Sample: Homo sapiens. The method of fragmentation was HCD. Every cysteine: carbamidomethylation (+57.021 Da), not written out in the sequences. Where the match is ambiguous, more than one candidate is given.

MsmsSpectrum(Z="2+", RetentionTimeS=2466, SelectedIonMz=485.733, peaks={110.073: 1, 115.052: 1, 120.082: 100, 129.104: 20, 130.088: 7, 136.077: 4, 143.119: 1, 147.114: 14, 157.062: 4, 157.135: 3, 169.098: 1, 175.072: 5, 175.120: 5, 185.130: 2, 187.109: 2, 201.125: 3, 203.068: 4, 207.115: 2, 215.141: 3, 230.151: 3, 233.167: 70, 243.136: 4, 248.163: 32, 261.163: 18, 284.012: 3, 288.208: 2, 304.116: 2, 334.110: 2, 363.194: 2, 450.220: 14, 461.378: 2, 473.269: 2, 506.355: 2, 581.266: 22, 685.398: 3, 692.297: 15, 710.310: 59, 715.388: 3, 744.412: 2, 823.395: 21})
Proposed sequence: FLEMSDTK
Chance of being right: 99%
Mods: none
Theoretical neutral mass: 969.4477 Da
Matched intensity: 89%
Taxon: Homo sapiens
Measured neutral mass: 969.451 Da
Order taken from the database: none
Identified fragments: {"147.114": "y1", "248.163": "y2", "363.194": "y3", "450.220": "y4", "581.266": "y5", "710.310": "y6", "823.395": "y7", "261.163": "b2", "129.104": "y1-18", "130.088": "y1-17", "230.151": "y2-18", "692.297": "y6-18", "233.167": "a2", "175.072": "internal SD-28", "203.068": "internal SD", "215.141": "internal LE-28", "243.136": "internal LE", "304.116": "internal SDT", "334.110": "internal MSD", "120.082": "F immonium"}